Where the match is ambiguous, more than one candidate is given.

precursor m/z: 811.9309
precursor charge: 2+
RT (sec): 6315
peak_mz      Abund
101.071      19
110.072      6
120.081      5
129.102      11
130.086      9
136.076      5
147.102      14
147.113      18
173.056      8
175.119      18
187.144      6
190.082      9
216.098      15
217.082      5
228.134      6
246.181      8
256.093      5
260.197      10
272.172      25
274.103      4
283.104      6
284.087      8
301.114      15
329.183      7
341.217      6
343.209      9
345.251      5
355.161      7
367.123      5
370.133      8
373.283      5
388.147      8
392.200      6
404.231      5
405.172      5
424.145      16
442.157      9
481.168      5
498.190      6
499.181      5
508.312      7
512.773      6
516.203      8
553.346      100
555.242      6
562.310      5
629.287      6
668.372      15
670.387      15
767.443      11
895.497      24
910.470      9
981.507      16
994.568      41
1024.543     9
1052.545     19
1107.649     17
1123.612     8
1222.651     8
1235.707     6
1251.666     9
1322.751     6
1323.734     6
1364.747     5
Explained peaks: 553.35 y5; 994.57 y9; 272.17 y2; 895.50 y8; 101.07 Imm-Q; 175.12 y1; 1107.65 y10; 301.11 b3; 668.37 y6; 216.10 int. QS; 767.44 y7; 343.21 y3; 284.09 b3-17; 516.20 b5; 173.06 b2; 388.15 b4; 370.13 b4-18; 329.18 int. SQI; 283.10 b3-18; 1235.71 y11; 341.22 int. QIV; 498.19 b5-18; 1322.75 y12; 228.13 int. VQ; 629.29 b6; 499.18 b5-17
Matches:
1. DGQSQIVQVDPLAPR: high, 99%
Formula: C69H115N21O24; Calculated mass: 1621.8424 Da; Error: +3.0 ppm; Intensity explained: 57%; Neutral mass: 1621.847 Da

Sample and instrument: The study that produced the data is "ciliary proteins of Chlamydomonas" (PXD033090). The sample derives from Chlamydomonas reinhardtii. Sample details: strain: 21gr (CC-1690, mt+); genotype: wild type; material: cilia. enzyme=trypsin. Instrument: Q Exactive HF, HCD.